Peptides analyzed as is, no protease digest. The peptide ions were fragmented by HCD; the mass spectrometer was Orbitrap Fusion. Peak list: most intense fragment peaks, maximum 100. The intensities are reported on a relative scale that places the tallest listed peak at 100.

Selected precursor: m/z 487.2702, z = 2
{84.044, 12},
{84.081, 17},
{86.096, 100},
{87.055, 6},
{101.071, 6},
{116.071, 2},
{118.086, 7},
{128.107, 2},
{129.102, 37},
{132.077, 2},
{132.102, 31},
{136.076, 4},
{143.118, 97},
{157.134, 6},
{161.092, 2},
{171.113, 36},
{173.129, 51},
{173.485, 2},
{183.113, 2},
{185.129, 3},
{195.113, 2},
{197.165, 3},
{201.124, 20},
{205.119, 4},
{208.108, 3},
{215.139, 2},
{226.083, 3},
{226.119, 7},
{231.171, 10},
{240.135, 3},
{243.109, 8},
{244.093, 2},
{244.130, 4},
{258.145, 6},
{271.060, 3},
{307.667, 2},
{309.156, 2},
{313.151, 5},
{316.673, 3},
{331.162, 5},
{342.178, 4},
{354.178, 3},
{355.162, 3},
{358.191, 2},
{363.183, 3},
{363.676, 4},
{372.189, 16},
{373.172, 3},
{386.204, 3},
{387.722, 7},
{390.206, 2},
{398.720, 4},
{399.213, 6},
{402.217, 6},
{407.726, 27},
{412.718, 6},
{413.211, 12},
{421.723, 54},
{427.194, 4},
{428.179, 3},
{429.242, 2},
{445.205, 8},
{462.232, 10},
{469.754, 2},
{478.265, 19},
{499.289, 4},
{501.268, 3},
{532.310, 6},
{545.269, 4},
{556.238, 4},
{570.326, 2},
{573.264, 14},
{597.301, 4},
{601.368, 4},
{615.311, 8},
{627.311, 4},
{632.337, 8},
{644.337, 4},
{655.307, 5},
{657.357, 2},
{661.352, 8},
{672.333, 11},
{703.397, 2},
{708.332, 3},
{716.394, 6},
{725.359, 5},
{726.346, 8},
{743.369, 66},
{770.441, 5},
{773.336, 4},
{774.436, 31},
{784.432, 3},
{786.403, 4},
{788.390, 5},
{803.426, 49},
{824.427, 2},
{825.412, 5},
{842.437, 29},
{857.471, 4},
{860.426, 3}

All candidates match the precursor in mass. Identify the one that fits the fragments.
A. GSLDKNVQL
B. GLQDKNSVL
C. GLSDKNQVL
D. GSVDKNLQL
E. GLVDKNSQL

Option C. Matching the b and y ions to the spectrum gives 9 for A, 9 for B, 15 for C, 4 for D and 6 for E.

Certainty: very strong, 99%
Fragment assignments: 84.04 Imm-Q-NH3 | 84.08 Imm-K-NH3 | 86.10 Imm-L/I | 87.06 Imm-N | 101.07 Imm-Q | 132.10 y1 | 143.12 a2 | 171.11 b2 | 231.17 y2 | 240.14 b3-H2O | 243.11 internal-NQ | 244.13 internal-DK | 258.15 b3 | 313.15 internal-SDK-H2O | 331.16 internal-SDK | 342.18 internal-NQV | 355.16 b4-H2O | 363.18 b7-H2O++ | 363.68 b7-NH3++ | 372.19 b7++ | 373.17 b4 | 402.22 y7++ | 412.72 b8-H2O++ | 413.21 b8-NH3++ | 421.72 b8++ | 445.21 internal-SDKN | 478.27 precursor-H2O++ | 501.27 b5 | 597.30 b6-H2O | 601.37 y5 | 615.31 b6 | 716.39 y6 | 725.36 b7-H2O | 726.35 b7-NH3 | 743.37 b7 | 786.40 y7-NH3 | 803.43 y7 | 824.43 b8-H2O | 825.41 b8-NH3 | 842.44 b8
Probably mixed in: SILEKQASV (2+), giving 118.09 y1 | 201.12 b2 | 205.12 y2 | 532.31 y5 | 661.35 y6 | 770.44 b7 | 774.44 y7 | 857.47 b8